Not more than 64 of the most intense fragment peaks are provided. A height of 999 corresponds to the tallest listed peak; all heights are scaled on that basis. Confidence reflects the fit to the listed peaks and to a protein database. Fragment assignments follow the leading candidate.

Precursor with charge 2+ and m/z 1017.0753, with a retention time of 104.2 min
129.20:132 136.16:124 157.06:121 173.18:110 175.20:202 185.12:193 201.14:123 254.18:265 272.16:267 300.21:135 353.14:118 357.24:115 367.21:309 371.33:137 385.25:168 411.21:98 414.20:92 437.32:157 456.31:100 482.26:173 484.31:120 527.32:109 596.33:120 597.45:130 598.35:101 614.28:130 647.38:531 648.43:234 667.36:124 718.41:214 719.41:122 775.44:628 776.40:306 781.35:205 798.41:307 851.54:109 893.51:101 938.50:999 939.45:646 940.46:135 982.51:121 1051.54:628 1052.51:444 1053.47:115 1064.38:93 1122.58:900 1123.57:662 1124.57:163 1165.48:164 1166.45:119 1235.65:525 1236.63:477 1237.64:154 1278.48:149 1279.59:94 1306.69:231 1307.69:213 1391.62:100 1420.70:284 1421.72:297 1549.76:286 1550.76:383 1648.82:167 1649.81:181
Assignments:
175.20  y1
437.32  y3
647.38  y5
718.41  y6
775.44  y7
938.50  y8
1051.54  y9
1122.58  y10
1235.65  y11
1306.69  y12
1420.70  y13
1549.76  y14
1648.82  y15
185.12  b2
272.16  b3
385.25  b4
484.31  b5
798.41  b8
982.51  b10
254.18  b3-H2O
367.21  b4-H2O
596.33  b6-NH3
781.35  b8-NH3
893.51  b9-H2O
357.24  a4
456.31  a5
157.06  y1-H2O or a2
136.16  immonium Y
648.43  y5 M+1
719.41  y6 M+1
776.40  y7 M+1
939.45  y8 M+1
1052.51  y9 M+1
1123.57  y10 M+1
1236.63  y11 M+1
1307.69  y12 M+1
1421.72  y13 M+1
1649.81  y15 M+1
Possible peptides:
* AISIVENALAIYGAPIYVR	99%
Mods: none
Molecular formula: C95H153N23O26
Monoisotopic mass: 2032.1357 Da
Precursor error: +0.2 ppm
Matched intensity: 77%
Cleavages seen: 15 of 18

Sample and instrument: Digest: trypsin. Precursors were fragmented using HCD; instrument: Orbitrap Fusion. Fragment m/z values are accurate only to about 0.5.